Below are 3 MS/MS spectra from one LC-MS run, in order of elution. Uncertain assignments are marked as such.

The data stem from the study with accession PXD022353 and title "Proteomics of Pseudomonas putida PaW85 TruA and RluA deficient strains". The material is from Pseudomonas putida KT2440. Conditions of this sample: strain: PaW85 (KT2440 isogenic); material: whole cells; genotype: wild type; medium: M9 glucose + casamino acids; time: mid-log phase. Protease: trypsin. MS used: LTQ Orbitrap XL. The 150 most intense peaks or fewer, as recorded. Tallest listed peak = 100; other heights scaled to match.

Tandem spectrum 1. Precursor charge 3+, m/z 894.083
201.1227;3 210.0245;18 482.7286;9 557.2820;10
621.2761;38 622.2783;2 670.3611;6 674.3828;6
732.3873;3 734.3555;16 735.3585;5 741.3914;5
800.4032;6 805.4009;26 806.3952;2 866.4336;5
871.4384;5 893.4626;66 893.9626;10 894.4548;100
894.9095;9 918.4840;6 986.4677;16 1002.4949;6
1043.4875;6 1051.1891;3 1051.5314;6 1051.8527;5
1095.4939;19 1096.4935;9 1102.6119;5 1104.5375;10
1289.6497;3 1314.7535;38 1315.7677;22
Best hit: VQRGDIMADGPSTDMGELALGQNM(+15.99)R at M+2 (0.90)
Source protein: DNA-directed RNA polymerase subunit beta (rpoB, Q88QP2)
Ion assignments: 621.28 y5 | 622.28 y5 iso1 | 670.36 y6-64 | 734.36 y6 | 735.36 y6 iso1 | 741.39 y7-64 | 800.40 b7 | 805.40 y7 | 871.44 b8 | 918.48 y8 | 986.47 b9 | 1043.49 b10 | 1104.54 y10

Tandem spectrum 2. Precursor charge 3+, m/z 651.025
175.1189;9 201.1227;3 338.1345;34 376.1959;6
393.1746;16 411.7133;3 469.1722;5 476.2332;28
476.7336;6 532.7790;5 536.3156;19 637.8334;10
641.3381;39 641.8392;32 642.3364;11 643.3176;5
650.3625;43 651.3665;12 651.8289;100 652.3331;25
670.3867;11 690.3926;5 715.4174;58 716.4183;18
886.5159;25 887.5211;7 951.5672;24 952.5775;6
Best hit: QLRSEHAELPVLMLSAR at M+1 (0.90)
Source protein: DNA-binding response regulator (PP_4503, Q88EG2)
Ion assignments: 175.12 y1 | 376.20 b6(2+) | 411.71 b7(2+) | 476.23 b8(2+) | 476.73 b8(2+) iso1 | 532.78 b9(2+) | 690.39 y6 | 886.52 y8 | 887.52 y8 iso1

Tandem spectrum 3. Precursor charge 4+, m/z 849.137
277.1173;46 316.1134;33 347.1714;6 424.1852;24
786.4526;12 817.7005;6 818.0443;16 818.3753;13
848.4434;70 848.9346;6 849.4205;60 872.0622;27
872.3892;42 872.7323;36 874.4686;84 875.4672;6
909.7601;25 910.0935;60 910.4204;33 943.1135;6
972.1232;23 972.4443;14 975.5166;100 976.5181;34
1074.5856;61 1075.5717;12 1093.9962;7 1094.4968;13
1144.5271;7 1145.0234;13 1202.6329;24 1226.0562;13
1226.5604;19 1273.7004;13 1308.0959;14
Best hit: ADEYSVIYYTGGHGVMYDFADNHALQDLAR at M+2 (0.50) or ADEYSVIYYTGGHGVMYDFADN(+0.98)HALQDLAR at M+1 (0.05) or something unlisted (0.45)
Either deamidation, or the instrument picked a heavier isotope.
Ion assignments for the first candidate: 316.11 b3 | 786.45 y7 | 817.70 y22(3+) | 872.06 y23(3+) | 872.39 y23(3+) iso1 | 909.76 y24(3+) | 910.09 y24(3+) iso1 | 910.42 y24(3+) iso2 | 1094.00 y20(2+) | 1094.50 y20(2+) iso1 | 1144.53 y21(2+) | 1145.02 y21(2+) iso1 | 1226.06 y22(2+) | 1226.56 y22(2+) iso1